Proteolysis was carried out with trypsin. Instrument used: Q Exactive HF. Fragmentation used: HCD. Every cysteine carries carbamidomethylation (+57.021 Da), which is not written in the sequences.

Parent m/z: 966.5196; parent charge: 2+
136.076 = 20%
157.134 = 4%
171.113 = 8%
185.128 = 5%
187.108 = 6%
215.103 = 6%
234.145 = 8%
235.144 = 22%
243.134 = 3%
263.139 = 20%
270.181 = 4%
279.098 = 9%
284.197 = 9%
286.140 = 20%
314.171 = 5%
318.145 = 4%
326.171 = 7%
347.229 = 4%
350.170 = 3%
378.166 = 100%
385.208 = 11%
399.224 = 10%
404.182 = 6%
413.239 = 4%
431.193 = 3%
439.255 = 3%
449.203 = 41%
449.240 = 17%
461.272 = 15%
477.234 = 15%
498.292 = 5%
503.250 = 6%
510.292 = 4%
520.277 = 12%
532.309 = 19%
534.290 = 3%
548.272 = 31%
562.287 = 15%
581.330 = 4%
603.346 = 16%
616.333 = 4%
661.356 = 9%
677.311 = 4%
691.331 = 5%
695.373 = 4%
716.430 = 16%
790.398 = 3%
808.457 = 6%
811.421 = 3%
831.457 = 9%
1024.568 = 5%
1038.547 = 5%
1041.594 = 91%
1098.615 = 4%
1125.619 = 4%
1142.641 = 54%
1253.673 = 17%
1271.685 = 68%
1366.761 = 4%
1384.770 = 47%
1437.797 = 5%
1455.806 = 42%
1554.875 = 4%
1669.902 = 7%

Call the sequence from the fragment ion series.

The neutral mass of the precursor (m/z 966.5196, 2+) is 1931.025 Da.

y fragments, read from the C-terminus, starting with one water and one proton (19.018):
y2 234.145: +215.127 = a gap (could be K + S, in either order)
y3 347.229: +113.084 = L/I
y4 461.272: +114.043 = N
y5 532.309: +71.037 = A
y6 603.346: +71.037 = A
y7 716.430: +113.084 = L/I
y8 831.457: +115.027 = D
y10 1041.594: +210.137 = a gap (could be L/I + P, in either order)
y11 1142.641: +101.047 = T
y12 1271.685: +129.044 = E
y13 1384.770: +113.085 = L/I
y14 1455.806: +71.036 = A
y15 1554.875: +99.069 = V
y16 1669.902: +115.027 = D
Gap between the last y ion and the whole peptide (MH+): 262.13 = a gap (could be V + Y, in either order)

b series, N-terminal end first, starting from the mass of a proton (1.007):
b2 263.139: +262.132 = a gap (could be V + Y, in either order)
b3 378.166: +115.027 = D
b4 477.234: +99.068 = V
b5 548.272: +71.038 = A
b6 661.356: +113.084 = L/I
b7 790.398: +129.042 = E

Reading, N- to C-terminus: (262.132 Da)DVALET(210.137 Da)DLAANL(215.127 Da) (unresolved stretches are given as masses). Read L as L or I.

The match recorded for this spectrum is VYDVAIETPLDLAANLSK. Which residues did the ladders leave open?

VY weighs 262.132, for the gap of 262.132.
PL weighs 210.137, for the gap of 210.137.
SK weighs 215.127, for the gap of 215.127.
Peptide mass: 1931.025 Da (calculated).

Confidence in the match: very strong, 99%
Matched peaks:
234.145 y(2) +SK
347.229 y(3) +L
461.272 y(4) +N
532.309 y(5) +A
603.346 y(6) +A
716.430 y(7) +L
831.457 y(8) +D
1041.594 y(10) +PL
1142.641 y(11) +T
1271.685 y(12) +E
1384.770 y(13) +I
1455.806 y(14) +A
1554.875 y(15) +V
1669.902 y(16) +D
263.139 b(2) +VY
378.166 b(3) +D
477.234 b(4) +V
548.272 b(5) +A
661.356 b(6) +I
790.398 b(7) +E
1024.568 y(10)-NH3
1125.619 y(11)-NH3
1253.673 y(12)-H2O
1366.761 y(13)-H2O
1437.797 y(14)-H2O
235.144 a(2)
350.170 a(3)
449.240 a(4)
520.277 a(5)
157.134 int(AI-CO)
171.113 int(VA)
185.128 int(AI)
187.108 int(DV-CO)
215.103 int(DV)
243.134 int(IE)
279.098 int(YD)
284.197 int(VAI)
286.140 int(DVA)
314.171 int(AIE)
326.171 int(PLD)
399.224 int(DVAI)
413.239 int(VAIE)
439.255 int(PLDL)
449.203 int(YDVA)
510.292 int(PLDLA)
581.330 int(PLDLAA)
136.076 imm. Y